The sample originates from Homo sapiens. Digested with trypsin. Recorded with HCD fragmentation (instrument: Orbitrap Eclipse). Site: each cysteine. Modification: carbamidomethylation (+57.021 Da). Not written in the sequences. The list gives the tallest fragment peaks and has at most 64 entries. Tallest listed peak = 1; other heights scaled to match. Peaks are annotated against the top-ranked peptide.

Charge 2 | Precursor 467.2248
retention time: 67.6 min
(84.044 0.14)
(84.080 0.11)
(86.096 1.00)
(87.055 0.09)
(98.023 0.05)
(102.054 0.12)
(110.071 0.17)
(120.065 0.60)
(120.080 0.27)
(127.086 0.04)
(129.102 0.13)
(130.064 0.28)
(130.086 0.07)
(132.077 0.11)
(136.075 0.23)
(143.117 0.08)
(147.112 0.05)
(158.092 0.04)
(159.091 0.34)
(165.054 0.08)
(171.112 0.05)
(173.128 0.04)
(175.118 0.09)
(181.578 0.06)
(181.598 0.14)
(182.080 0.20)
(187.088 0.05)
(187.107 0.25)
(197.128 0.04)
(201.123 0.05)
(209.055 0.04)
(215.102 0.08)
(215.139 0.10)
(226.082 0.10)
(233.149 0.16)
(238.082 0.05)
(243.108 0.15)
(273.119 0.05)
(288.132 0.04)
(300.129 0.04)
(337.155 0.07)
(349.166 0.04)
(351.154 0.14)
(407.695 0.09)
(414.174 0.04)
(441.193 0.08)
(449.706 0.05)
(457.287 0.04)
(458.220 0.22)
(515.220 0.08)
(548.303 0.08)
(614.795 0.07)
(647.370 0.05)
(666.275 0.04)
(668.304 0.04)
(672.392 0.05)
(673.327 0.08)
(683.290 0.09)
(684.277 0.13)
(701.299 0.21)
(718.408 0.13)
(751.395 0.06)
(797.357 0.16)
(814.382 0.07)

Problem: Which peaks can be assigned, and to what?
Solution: 120.07 -> y1 +T; 233.15 -> y2 +L; 243.11 -> b2 +NQ; 300.13 -> b3 +G; 414.17 -> b4 +N; 515.22 -> b5 +T; 701.30 -> b6 +W; 814.38 -> b7 +L; 102.05 -> y1-18; 215.14 -> y2-18; 673.33 -> y6-18; 226.08 -> b2-17; 683.29 -> b6-18; 684.28 -> b6-17; 797.36 -> b7-17; 87.06 -> a1; 458.22 -> p-18^2+; 273.12 -> int. GNT; 288.13 -> int. TW; 84.04 -> Imm-Q-17; 86.10 -> Imm-L/I; 159.09 -> Imm-W

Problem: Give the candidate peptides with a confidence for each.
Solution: NQGNTWLT
Est. probability: 99%
Alternatives: -